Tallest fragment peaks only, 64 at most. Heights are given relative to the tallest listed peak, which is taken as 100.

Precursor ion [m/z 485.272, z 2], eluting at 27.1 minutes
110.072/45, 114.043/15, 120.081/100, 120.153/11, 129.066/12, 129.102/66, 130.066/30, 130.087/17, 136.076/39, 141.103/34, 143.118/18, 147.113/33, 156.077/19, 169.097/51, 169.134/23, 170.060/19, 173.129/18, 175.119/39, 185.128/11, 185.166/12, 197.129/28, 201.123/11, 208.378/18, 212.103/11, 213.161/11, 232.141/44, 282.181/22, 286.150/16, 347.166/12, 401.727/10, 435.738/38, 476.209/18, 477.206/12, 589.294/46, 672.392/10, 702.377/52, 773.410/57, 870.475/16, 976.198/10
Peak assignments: y1+ +R (175.119) | y2+ +G (232.141) | y3+ +D (347.166) | y4+ +E (476.209) | y5+ +I (589.294) | y6+ +L (702.377) | y7+ +A (773.410) | y8+ +P (870.475) | y8++ (435.738) | b2+ +VP (197.129) | y5-H2O++ (286.150) | a2+ (169.134) | int. PAL (282.181)
Proposed peptide: VPALIEDGR (prob. 0.99)
PTMs: none
Theoretical neutral mass: 968.5291 Da
Order not fixed by the main ion series: none

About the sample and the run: Protein digestion was performed with trypsin. The mass spectrometer used was Q Exactive, with HCD as the fragmentation method.